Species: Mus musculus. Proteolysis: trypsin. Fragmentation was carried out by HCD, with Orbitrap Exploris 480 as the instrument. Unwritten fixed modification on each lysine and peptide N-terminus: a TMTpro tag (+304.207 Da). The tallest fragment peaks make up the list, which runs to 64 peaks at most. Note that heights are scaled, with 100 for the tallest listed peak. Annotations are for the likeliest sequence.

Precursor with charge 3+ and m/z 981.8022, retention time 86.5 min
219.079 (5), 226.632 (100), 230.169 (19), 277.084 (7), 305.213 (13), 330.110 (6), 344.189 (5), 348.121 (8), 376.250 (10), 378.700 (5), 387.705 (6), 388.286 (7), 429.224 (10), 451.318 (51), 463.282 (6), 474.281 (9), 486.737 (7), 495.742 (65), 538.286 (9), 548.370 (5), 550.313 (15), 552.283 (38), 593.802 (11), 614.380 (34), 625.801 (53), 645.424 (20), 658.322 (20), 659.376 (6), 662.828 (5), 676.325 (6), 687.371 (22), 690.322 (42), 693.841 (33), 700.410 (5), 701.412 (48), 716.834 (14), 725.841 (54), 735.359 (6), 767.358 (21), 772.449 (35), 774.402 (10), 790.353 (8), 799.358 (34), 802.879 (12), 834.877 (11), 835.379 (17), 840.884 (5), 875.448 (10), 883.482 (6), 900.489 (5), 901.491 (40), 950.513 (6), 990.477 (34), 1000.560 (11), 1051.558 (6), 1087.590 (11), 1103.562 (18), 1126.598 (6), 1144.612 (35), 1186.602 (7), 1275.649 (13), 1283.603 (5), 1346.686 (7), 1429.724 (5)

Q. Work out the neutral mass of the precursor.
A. Result 2942.385 Da; calc: (m/z − 1.00728) × 3.

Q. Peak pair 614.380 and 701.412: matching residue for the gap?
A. The residue matching the gap of 87.032 is serine (S), residue mass 87.032.

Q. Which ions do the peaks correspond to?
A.
495.742,b7++
725.841,b11++
625.801,b9++
451.318,y1+
701.412,y3+
690.322,b10++
901.491,y5+
552.283,b8++
772.449,y4+
1144.612,y8+
614.380,y2+
799.358,b12++
990.477,b7+
687.371,b4+
1103.562,b8+
835.379,b13++ isotope
550.313,b3+
716.834,b11-H2O++
1275.649,y9+
305.213,tag ion
1000.560,y6+
834.877,b13++
1087.590,y7+
429.224,b6-H2O++
774.402,b5+
376.250,b1+
875.448,b6+
790.353,b12-H2O++
348.121,int M(+15.99)EA
486.737,b7-H2O++
1346.686,y10+
1186.602,b9-CH4SO+
277.084,int M(+15.99)E
463.282,b2+
1126.598,y8-H2O+
659.376,a4+
387.705,b5++
883.482,y5-H2O+
330.110,int M(+15.99)EA-H2O
344.189,b4++
1429.724,y11-CH4SO+
378.700,b5-H2O++
219.079,int AM(+15.99)

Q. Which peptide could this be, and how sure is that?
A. ASSHSTDLM(+15.99)EAM(+15.99)AMGSVEASYK
Confidence in the match: 99%
Not ruled out: none

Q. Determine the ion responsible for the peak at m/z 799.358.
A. Peak m/z 799.358 -> b12++: the first 12 residues (ASSHSTDLMEAM), charge 2+.

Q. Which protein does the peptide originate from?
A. Isoform M1 of Pyruvate kinase PKM (Pkm, P52480-2), residues 401 to 422.